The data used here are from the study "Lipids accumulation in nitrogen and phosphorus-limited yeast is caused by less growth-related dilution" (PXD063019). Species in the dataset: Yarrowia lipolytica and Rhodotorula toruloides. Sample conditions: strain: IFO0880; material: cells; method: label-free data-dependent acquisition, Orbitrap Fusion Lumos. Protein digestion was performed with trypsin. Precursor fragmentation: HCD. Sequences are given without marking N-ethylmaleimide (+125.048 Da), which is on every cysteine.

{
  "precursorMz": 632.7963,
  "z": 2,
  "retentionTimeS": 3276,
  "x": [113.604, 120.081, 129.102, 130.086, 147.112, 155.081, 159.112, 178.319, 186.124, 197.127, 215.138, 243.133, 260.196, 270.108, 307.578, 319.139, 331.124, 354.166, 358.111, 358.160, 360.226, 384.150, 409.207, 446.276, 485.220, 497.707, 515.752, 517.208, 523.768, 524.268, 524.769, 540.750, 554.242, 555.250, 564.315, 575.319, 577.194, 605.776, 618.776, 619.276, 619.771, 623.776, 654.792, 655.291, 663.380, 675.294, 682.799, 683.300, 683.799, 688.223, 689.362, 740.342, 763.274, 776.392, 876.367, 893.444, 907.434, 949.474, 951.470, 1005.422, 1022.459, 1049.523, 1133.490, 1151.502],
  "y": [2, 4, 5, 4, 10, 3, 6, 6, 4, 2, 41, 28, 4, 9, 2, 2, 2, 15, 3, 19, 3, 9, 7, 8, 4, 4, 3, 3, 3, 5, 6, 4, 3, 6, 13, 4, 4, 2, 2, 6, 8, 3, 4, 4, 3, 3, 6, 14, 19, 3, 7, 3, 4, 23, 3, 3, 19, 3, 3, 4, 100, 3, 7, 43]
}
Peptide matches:
1. IEDMSNEWIK 0.99
Precursor error: -2.0 ppm
Share of listed intensity explained: 58%
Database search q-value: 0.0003
Measured neutral mass: 1263.578 Da
Order not fixed by the main ion series: none
Peaks accounted for: 147.112 -> y1; 260.196 -> y2; 446.276 -> y3; 575.319 -> y4; 689.362 -> y5; 776.392 -> y6; 907.434 -> y7; 1022.459 -> y8; 1151.502 -> y9; 243.133 -> b2; 358.160 -> b3; 129.102 -> y1-H2O; 130.086 -> y1-NH3; 1133.490 -> y9-H2O; 215.138 -> a2; 331.124 -> internal SNE
Probable co-eluting peptide: SVEM(+15.99)HHEQLEAGLPGDNVGFNVK [z=4] - 360.226 -> y3; 564.315 -> y5; 663.380 -> y6; 949.474 -> y9